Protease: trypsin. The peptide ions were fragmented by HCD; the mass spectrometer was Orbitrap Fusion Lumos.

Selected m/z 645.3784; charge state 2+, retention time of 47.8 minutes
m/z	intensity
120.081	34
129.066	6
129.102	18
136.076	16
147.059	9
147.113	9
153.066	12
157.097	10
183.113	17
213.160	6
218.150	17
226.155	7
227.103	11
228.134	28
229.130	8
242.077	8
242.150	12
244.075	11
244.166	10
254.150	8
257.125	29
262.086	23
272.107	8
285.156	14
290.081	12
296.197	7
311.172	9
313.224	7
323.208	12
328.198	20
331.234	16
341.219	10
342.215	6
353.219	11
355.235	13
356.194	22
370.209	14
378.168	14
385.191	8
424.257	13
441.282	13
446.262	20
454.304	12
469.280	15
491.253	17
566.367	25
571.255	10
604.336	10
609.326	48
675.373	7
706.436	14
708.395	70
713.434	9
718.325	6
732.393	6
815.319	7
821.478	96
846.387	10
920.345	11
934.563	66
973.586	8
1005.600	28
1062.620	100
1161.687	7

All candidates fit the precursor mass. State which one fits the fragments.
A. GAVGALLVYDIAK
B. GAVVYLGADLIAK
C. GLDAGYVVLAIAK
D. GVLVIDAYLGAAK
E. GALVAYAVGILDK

A, namely GAVGALLVYDIAK. b and y ions matched in the spectrum: 16 for A, 7 for B, 3 for C, 3 for D and 5 for E.

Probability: 99%
Fragment ions:
ion	m/z
y(10)	1062.620
y(7)	821.478
y(6)	708.395
y(8)	934.563
y(5)	609.326
y(9)	1005.600
b(3)	228.134
b(5)	356.194
a(5)	328.198
y(4)	446.262
y(1)-H2O	129.102
y(2)	218.150
internal-LVYD	491.253
Y immonium	136.076
y(3)	331.234
b(6)	469.280
internal-VYD	378.168
b(4)	285.156
a(6)	441.282
internal-GALL	355.235
internal-GAL	242.150
internal-VG	157.097
internal-VGAL	341.219
y(1)	147.113
y(3)-H2O	313.224
y(11)	1161.687
b(2)	129.066
internal-LV	213.160